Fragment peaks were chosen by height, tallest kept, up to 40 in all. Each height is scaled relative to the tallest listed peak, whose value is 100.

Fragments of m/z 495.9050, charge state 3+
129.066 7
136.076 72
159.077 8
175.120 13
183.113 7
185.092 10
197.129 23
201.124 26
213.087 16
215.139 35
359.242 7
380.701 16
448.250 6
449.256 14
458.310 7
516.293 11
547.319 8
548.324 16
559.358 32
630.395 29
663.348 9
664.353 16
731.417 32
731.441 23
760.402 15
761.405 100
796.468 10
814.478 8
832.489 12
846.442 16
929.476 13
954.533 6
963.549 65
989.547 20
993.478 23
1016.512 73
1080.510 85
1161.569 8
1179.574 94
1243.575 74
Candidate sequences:
1. EIYSM[Oxidation]DEGIRTR - very strong, 99%
Formula: C61H100N18O23S | Precursor error: +0.2 ppm | Matched intensity: 50% | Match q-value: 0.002 | Species: Homo sapiens
Ions assigned:
y10-CH4SO: 1179.574
y9: 1080.510
y10: 1243.575
y9-CH4SO: 1016.512
imm Y: 136.076
a2: 215.139
y6: 731.417
y8: 993.478
y7: 846.442
y1: 175.120
y8-CH4SO: 929.476
Looks chimeric with: GTTTATVLAR/2 at m/z 495.78, with b2 159.077, y3 359.242, y4 458.310, y5 559.358, y6 630.395, y7 731.441, y8 832.489

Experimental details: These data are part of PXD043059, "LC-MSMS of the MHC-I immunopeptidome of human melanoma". Source organism: Homo sapiens. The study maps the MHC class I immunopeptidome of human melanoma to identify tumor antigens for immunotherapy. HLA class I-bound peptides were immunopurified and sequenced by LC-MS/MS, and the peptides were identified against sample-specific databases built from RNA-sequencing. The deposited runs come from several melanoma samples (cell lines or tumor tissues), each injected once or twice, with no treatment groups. Conditions of this sample: extract: MHC class I immunoprecipitated peptides. Which protease was used? None; the peptides were measured undigested. Instrument: orbitrap.